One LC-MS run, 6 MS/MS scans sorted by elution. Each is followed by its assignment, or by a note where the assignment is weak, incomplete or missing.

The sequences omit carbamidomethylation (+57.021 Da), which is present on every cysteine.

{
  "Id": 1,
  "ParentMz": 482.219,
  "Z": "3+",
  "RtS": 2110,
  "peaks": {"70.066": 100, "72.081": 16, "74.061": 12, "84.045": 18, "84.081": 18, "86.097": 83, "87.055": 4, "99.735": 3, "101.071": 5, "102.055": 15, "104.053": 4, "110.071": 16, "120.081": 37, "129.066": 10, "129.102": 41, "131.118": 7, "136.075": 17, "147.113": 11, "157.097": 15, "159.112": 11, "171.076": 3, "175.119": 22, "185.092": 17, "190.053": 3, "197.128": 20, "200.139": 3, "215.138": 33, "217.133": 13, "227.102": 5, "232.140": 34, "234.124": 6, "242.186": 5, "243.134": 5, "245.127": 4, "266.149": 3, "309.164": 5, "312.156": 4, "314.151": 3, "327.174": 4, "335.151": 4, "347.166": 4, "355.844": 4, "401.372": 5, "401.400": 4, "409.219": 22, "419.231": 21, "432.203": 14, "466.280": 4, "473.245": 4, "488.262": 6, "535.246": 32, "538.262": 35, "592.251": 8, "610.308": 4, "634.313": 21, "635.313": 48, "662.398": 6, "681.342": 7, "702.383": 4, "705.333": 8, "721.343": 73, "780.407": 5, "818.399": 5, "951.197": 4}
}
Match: unassigned
Neutral mass: 1443.635 Da

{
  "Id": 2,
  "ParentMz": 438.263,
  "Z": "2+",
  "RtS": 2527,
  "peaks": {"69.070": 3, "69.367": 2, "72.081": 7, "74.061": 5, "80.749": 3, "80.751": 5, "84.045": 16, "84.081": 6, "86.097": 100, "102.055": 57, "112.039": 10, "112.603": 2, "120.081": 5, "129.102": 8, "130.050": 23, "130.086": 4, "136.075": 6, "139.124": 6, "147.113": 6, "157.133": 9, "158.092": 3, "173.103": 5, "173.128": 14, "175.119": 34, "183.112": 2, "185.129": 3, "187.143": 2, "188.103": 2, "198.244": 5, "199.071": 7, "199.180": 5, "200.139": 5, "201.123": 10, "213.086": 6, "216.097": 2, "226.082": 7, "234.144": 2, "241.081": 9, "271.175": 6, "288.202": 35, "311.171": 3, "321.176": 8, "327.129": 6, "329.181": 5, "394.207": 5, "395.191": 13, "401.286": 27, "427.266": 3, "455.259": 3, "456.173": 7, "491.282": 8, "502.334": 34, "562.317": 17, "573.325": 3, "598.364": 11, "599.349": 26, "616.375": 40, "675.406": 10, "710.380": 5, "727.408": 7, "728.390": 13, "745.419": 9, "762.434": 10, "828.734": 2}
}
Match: ISIAGLSSK (98%)
Molecular formula: C38H70N10O13
Calculated mass: 874.5124 Da
Cleavages seen: 7 of 8
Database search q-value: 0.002
From protein: Aspartate aminotransferase (A0A3Q0KGY5)
Neutral mass: 874.511 Da
Peak annotations:
  147.113 y1
  234.144 y2
  321.176 y3
  491.282 y5
  562.317 y6
  675.406 y7
  762.434 y8
  201.123 b2
  129.102 y1-18
  130.086 y1-17
  183.112 b2-18
  173.128 a2
  329.181 SIAG internal
  84.081 immonium K-17
  86.097 immonium L/I

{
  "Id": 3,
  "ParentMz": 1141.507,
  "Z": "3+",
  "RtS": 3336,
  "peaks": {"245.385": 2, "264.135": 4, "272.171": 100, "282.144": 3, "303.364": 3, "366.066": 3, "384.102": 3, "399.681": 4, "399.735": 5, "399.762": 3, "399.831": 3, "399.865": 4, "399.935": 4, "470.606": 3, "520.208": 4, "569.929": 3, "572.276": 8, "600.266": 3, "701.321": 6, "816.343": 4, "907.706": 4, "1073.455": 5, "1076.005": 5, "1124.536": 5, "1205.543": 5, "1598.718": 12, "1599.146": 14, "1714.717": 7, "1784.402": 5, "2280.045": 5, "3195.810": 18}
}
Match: no reliable match
Neutral mass: 3421.499 Da

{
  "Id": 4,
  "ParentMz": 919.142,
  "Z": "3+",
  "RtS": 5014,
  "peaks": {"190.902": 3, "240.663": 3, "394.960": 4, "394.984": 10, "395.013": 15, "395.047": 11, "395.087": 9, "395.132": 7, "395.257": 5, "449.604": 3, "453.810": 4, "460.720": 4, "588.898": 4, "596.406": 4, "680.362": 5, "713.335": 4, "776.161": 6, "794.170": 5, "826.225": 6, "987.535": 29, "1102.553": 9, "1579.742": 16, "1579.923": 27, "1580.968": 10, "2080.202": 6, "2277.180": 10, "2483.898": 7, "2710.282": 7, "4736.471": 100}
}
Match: no confident match
Neutral mass: 2754.404 Da

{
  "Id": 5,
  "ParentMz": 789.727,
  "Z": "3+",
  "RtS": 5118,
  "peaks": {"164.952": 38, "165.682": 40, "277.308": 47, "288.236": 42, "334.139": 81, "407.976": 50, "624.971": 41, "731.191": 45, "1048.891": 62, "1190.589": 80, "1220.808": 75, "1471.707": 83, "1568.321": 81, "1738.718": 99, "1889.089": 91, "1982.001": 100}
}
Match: no reliable match
Neutral mass: 2366.159 Da

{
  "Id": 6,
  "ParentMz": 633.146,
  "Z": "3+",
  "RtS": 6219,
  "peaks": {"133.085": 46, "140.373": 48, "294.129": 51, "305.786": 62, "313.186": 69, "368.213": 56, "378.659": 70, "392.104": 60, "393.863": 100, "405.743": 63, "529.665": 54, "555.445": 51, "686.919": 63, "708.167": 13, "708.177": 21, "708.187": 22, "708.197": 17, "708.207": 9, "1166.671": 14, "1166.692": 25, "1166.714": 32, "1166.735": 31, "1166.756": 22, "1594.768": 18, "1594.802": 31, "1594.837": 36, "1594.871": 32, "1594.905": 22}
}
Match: unidentified
Neutral mass: 1896.416 Da

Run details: The sample was prepared from Schistosoma mansoni. The protease here was trypsin. Acquisition instrument: Q Exactive HF.